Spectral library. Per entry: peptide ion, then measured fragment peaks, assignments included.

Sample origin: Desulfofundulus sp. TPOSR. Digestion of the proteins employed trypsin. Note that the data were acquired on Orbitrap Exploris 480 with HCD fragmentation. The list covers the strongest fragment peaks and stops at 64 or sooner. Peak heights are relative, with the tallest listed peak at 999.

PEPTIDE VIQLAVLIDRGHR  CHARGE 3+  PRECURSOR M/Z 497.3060
101.0713 73 imm(Q)
110.0718 20 imm(H)
120.0812 20
129.1028 45
136.0762 19
142.1234 16
143.1184 24 int(AV-CO)
157.1094 11 y1-H2O
171.1122 11 int(AV)
175.1196 130 y1
185.1654 402 a2
187.1446 60
197.1290 48
213.1605 105 b2
214.1562 42 int(IQ-CO)
215.1398 59
225.1239 17
233.1650 13
242.1504 61 int(IQ)
263.1548 76 y4 2+
284.1977 16 int(LAV)
310.2140 24
313.1864 26 int(QLA)
323.2082 24 b3-H2O
341.2194 63 b3
367.2354 16
369.2001 20 y3
377.2115 21 y6 2+
395.2329 16
412.2581 16 int(QLAV)
420.5839 93
433.7521 86 y7 2+
454.3046 156 b4
483.2877 86 y8 2+
509.8010 16 y9-H2O 2+
510.2923 17 y9-NH3 2+
518.8060 271 y9 2+
525.3007 77 y4
551.3105 13
559.3095 28
566.8379 31 y10-NH3 2+
568.3470 57
575.3478 453 y10 2+
609.3588 14
621.8592 30
623.3082 18 y5-NH3
630.3716 88 y11-H2O 2+
630.8657 244 y11-NH3 2+
639.3773 999 y11 2+
667.4141 54
678.3972 12
695.9203 136 y12 2+
736.3903 29 y6-NH3
753.4431 18
780.5001 140
849.4700 36 y7-NH3
863.5187 13
881.5500 121
891.5368 11
948.5446 19 y8-NH3
975.5856 13
1019.5793 22 y9-NH3
1086.6052 11
1103.6323 45
Conf.: 99%